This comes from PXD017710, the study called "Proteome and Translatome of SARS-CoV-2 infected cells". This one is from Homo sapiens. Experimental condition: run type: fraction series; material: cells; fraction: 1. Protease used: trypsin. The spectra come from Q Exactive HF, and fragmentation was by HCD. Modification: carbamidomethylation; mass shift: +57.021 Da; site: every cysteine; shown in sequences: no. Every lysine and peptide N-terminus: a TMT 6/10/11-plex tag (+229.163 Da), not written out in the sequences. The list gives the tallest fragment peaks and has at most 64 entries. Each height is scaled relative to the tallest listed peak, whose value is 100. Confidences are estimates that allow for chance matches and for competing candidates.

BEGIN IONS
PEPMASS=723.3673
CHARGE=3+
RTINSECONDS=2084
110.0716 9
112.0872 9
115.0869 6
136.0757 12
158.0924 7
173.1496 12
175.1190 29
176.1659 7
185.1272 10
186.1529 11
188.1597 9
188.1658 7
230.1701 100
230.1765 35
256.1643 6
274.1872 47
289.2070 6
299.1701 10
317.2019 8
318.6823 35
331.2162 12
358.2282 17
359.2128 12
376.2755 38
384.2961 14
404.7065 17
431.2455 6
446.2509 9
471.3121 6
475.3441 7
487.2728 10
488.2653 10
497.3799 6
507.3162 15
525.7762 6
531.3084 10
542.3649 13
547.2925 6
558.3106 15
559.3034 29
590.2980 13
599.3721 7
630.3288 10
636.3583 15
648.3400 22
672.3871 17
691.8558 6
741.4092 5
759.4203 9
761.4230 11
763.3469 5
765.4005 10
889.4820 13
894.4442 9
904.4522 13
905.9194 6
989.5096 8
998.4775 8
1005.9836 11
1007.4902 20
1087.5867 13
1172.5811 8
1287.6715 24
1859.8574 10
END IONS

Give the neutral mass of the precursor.
2167.080 Da, calculated as (m/z − 1.00728) × 3.

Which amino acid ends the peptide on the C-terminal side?
That is lysine (K).

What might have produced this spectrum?
SNGALSTEEREEEMK
Probability: 0.99

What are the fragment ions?
112.0872 = imm. R-NH3, 230.1701 = whole tag, 289.2070 = a1, 317.2019 = b1, 318.6823 = y3 2+, 376.2755 = y1, 431.2455 = b2, 488.2653 = b3, 507.3162 = y2, 525.7762 = y6 2+, 531.3084 = a4, 559.3034 = b4, 590.2980 = y7 2+, 636.3583 = y3, 672.3871 = b5, 741.4092 = b6-H2O, 759.4203 = b6, 765.4005 = y4, 894.4442 = y5, 989.5096 = b8

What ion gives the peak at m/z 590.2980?
m/z 590.2980, ion y7 2+, the last 7 residues (EREEEMK), charge 2+.

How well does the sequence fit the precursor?
Taking 723.3684 as the calculated m/z, the error equals -1.5 ppm.